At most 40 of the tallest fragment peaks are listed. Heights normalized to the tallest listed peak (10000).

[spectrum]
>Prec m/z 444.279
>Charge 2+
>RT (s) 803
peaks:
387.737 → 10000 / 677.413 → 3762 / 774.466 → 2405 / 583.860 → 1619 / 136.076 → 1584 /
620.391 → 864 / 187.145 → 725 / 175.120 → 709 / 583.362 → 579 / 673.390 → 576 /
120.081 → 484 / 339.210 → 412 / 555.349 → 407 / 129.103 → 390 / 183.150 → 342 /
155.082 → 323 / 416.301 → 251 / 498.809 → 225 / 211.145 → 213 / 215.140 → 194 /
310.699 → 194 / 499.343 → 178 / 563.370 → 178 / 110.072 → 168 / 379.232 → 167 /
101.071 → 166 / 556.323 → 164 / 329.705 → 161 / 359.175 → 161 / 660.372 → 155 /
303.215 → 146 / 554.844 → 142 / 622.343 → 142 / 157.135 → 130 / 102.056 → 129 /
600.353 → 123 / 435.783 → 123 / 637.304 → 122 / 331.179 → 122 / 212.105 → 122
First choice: IPGGFIKR (99%)
Modified residues: none | Explained intensity: 71% | Bonds covered: 7 of 7 | Order taken from the database: none
Peak labels: 175.120 [y1], 303.215 [y2], 416.301 [y3], 563.370 [y4], 620.391 [y5], 310.699 [y5^2], 677.413 [y6], 339.210 [y6^2], 774.466 [y7], 387.737 [y7^2], 211.145 [b2], 183.150 [a2], 155.082 [int PG], 212.105 [int PGG], 359.175 [int PGGF], 600.353 [int PGGFIK], 120.081 [imm(F)]

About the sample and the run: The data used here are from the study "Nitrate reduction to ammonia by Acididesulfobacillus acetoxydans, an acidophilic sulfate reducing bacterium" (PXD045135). This one is from Acididesulfobacillus acetoxydans. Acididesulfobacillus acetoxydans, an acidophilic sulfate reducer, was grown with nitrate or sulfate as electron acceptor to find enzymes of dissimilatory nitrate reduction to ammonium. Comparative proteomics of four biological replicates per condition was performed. The sample: strain: DSM 29876; material: cells; medium: anoxic basal medium with glycerol and yeast extract; time: mid-exponential phase; treatment: sulfate as electron acceptor (20 mM sulfate). Digestion protease: trypsin. Tandem mass spectra were obtained on Orbitrap Exploris 480 by means of HCD fragmentation.